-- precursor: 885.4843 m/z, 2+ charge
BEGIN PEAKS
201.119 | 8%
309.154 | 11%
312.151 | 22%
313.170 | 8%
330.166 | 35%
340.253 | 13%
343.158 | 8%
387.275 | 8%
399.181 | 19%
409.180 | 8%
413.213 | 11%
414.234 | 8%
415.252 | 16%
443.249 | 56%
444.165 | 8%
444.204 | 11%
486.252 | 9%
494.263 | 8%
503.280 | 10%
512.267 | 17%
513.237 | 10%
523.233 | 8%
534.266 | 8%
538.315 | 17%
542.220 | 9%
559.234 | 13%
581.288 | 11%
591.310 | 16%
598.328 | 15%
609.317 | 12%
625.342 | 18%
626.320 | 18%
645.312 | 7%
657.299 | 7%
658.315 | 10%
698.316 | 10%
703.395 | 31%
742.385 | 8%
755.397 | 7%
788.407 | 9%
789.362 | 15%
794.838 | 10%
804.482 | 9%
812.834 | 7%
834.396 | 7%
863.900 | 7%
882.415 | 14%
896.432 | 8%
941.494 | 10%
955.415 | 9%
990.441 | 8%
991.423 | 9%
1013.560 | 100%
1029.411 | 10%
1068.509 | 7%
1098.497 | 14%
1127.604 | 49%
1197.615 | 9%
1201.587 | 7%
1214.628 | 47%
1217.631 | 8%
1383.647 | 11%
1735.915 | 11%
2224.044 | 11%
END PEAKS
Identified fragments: 503.28: y4, 703.40: y6 +LS, 1013.56: y9 +PNV, 1127.60: y10 +N, 1214.63: y11 +S, 330.17: b3 +LSE, 443.25: b4 +L, 486.25: y4-NH3, 1197.62: y11-NH3, 312.15: b3-H2O, 415.25: a4, 414.23: internal NVLS
Suggested sequence: LSELLSNPNVLSNELK
Confidence in the match: 0.90
Competing matches: none found
Modified residues: none
Elemental formula: C77H132N20O27
Calculated mass: 1768.9571 Da
Explained intensity: 42%
Bonds covered: 7 of 15
Protein: Spermatogenesis-associated protein 4 (Spata4, Q8K3V1)
Residues: 193-208
Species: Mus musculus
Neutral mass: 1768.954 Da

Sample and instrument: The sample originates from Mus musculus. Recorded for this sample: material: sperm from caudal epididymis; time: 8 weeks old; multiplexed genotypes: Tmem232 knockout and wild type. The protease used was trypsin. Measurements were performed with timsTOF Pro as the instrument. Multiply charged fragments may be listed at their singly charged m/z, since the data were charge-deconvoluted.